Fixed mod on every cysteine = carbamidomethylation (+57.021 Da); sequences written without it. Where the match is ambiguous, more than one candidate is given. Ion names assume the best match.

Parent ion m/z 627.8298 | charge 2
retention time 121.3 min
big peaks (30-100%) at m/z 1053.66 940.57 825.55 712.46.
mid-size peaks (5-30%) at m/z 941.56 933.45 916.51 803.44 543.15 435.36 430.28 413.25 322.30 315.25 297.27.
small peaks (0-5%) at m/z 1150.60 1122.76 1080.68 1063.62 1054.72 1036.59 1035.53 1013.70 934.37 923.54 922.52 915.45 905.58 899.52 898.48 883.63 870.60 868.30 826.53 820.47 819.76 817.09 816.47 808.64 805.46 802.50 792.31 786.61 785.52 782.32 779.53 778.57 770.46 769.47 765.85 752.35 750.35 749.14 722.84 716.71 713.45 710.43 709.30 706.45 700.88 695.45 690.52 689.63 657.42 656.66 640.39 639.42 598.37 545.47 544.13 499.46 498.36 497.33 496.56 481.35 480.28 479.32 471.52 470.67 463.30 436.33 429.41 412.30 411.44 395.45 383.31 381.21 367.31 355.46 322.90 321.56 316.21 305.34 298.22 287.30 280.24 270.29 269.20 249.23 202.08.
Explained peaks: 322.30 = y2; 435.36 = y3; 598.37 = y4; 712.46 = y5; 825.55 = y6; 940.57 = y7; 1053.66 = y8; 202.08 = b2; 315.25 = b3; 430.28 = b4; 657.42 = b6; 820.47 = b7; 933.45 = b8; 1080.68 = b9; 305.34 = y2-NH3; 695.45 = y5-NH3; 923.54 = y7-NH3; 297.27 = b3-H2O; 412.30 = b4-H2O; 413.25 = b4-NH3; 639.42 = b6-H2O; 802.50 = b7-H2O; 803.44 = b7-NH3; 915.45 = b8-H2O; 916.51 = b8-NH3; 1063.62 = b9-NH3; 436.33 = y3+i; 713.45 = y5+i; 826.53 = y6+i; 934.37 = b8+i; 941.56 = y7+i; 1054.72 = y8+i
Match: NSLDLNYIFR
Est. probability: 99%
Formula: C57H87N15O17
Monoisotopic mass: 1253.6404 Da
Intensity explained: 75%
Cleavages seen: 8 of 9
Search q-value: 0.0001
Neutral mass: 1253.645 Da

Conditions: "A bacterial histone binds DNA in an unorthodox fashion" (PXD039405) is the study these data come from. The sample: organism: Bdellovibrio bacteriovorus; material: cells; extract: sucrose gradient top fraction (soluble cytosolic proteins); method: LTQ Orbitrap Velos, CID, 120 min stepped gradient. The proteins had been digested by trypsin. Frag. method: CID. MS2 resolution: low (0.5 m/z tolerance).